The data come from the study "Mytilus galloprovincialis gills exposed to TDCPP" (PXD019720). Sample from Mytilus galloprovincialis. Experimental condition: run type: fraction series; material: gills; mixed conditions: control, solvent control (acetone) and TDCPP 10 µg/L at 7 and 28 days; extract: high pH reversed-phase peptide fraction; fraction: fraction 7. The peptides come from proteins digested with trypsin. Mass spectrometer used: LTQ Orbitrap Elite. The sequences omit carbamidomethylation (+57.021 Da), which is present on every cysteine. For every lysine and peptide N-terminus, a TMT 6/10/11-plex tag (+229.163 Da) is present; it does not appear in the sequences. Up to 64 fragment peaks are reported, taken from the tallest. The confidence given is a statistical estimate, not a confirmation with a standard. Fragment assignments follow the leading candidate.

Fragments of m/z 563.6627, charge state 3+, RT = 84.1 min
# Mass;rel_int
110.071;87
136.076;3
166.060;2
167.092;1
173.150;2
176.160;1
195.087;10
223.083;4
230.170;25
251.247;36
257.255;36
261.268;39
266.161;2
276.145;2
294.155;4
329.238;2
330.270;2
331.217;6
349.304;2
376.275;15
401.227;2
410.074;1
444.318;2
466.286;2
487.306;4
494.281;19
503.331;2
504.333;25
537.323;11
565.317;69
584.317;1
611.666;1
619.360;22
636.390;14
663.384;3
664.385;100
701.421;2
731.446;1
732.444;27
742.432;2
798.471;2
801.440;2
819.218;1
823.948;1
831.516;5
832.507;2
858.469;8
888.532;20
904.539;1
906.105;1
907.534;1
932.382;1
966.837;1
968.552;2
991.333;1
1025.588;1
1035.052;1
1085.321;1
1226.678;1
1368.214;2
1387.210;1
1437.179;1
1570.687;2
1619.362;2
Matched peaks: 376.275 y1, 504.333 y2, 619.360 y3, 732.444 y4, 831.516 y5, 888.532 y6, 1025.588 y7, 331.217 b1, 494.281 b2, 565.317 b3, 664.385 b4, 801.440 b5, 401.227 b5²⁺, 858.469 b6, 487.306 y2-NH3, 584.317 b9-H2O²⁺, 466.286 a2, 537.323 a3, 636.390 a4, 167.092 internal HG-CO, 195.087 internal HG, 294.155 internal VHG, 110.071 H immonium, 136.076 Y immonium, 230.170 intact tag
Putative peptide: TYAVHGVIDQK (99%)
Formula: C71[13C]8H127N17[15N]2O21
Theoretical neutral mass: 1687.9663 Da
Bonds covered: 10 of 10
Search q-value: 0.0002
Protein's organism: Mytilus galloprovincialis
Order not shown by the fragments: none